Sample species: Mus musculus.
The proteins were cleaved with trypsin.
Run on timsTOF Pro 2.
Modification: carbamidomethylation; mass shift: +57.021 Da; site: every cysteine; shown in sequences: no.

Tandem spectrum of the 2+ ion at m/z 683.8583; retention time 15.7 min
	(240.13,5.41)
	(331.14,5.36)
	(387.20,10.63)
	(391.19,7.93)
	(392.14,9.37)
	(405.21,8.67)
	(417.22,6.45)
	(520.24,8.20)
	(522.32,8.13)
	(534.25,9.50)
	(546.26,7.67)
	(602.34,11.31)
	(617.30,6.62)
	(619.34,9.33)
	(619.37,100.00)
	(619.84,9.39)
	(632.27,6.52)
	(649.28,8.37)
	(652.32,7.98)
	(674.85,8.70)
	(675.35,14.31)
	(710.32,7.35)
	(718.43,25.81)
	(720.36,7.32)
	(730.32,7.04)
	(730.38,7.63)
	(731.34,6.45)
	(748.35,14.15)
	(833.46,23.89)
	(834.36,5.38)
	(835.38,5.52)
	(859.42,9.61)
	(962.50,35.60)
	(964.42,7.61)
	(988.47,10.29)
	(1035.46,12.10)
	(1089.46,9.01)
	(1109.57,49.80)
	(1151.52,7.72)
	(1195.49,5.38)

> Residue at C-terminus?
Arginine, i.e. R.

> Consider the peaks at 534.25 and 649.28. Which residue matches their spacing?
For a gap of 115.03, the match is aspartate (D), with residue mass 115.03.

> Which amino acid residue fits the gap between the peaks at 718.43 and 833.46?
A difference of 115.03 is observed; it matches aspartate (D), residue mass 115.03.

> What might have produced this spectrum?
- EKFEDVPPHIR (almost certain, 99%)

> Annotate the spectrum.
b2-H2O (240.13), b3-H2O (387.20), int(FED) (392.14), b3 (405.21), y4 (522.32), b4 (534.25), y5-NH3 (602.34), y10++ (619.34), y5 (619.37), y10++ iso1 (619.84), b5 (649.28), prec-H2O++ (674.85), prec-NH3++ (675.35), y6 (718.43), a6 (720.36), b6 (748.35), y7 (833.46), y8 (962.50), y9 (1109.57)

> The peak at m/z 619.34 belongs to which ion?
m/z 619.34 is due to y10++, that is, the last 10 residues (KFEDVPPHIR), charge 2+.

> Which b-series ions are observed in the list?
b3, b4, b5 and b6.